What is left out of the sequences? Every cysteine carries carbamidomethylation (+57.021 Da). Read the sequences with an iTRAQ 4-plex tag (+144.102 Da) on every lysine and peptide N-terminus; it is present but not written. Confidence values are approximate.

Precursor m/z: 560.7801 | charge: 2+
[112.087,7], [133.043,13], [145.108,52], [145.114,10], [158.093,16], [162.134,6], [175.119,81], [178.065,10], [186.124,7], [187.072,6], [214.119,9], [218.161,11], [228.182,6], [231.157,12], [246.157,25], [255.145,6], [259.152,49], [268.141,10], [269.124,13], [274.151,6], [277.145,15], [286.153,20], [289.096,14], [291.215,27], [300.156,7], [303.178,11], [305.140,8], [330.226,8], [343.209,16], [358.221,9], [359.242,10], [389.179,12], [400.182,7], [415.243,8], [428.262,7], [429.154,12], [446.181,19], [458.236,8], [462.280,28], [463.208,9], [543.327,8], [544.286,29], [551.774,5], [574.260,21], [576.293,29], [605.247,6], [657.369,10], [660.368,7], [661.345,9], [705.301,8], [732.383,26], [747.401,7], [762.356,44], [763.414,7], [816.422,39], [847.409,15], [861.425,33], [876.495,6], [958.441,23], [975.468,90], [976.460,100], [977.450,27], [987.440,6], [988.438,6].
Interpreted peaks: 175.12 y1 +R | 303.18 y2 +Q | 661.35 y6 | 732.38 y7 +A | 847.41 y8 +D | 274.15 b1 +E | 389.18 b2 +D | 574.26 b5 +AGG | 705.30 b6 +M | 158.09 y1-NH3 | 286.15 y2-NH3 | 246.16 a1 | 551.77 prec-H2O++ | 112.09 imm. R-NH3 | 145.11 tag ion
First choice: EDAGGMIQR
Certainty: 99%
Mods: only the fixed ones
Chemical formula: C42[13C]3H77N14[15N]O16S
Mass error: -0.7 ppm
Explained intensity: 27%
Backbone bonds with an ion: 7 of 8
Order not fixed by the main ion series: none

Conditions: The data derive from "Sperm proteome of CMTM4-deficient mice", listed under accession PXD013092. In terms of species, the sample is from Mus musculus. Sample conditions: material: sperm; itraq mix: Cmtm4 knockout and wild type. The peptides come from proteins digested with trypsin. Run on Q Exactive.